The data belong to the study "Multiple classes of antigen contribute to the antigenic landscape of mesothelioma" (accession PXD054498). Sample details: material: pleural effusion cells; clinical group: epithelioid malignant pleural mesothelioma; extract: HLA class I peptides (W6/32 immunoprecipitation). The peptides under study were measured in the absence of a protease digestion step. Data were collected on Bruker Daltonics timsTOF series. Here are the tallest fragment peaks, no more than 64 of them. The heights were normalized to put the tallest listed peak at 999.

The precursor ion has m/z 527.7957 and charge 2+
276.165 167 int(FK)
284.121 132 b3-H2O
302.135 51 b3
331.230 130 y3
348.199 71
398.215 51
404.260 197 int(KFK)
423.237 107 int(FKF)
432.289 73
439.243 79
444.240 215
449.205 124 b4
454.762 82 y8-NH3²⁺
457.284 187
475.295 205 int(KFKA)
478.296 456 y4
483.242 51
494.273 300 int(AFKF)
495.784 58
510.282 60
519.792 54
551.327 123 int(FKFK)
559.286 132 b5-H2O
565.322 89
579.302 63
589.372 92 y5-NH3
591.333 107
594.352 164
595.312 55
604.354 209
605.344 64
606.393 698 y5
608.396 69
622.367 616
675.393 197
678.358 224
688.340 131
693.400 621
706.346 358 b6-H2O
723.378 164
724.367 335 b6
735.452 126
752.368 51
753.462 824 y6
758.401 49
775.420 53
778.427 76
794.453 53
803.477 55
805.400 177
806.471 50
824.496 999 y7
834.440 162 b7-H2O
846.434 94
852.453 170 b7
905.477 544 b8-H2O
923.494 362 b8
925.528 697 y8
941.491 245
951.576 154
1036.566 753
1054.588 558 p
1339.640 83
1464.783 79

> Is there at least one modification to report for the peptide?
Nope.

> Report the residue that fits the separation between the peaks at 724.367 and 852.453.
The step is 128.086; lysine (K) has residue mass 128.095 and matches it.

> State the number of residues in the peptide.
Residues: 9.

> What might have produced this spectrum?
#1 ETAFKFKAL (99%)

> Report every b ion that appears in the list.
b3, b4, b6, b7 and b8.

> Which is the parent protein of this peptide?
Neurofibromin (NF1, P21359), residues 196 to 204.

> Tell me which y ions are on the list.
y3, y4, y5, y6, y7 and y8.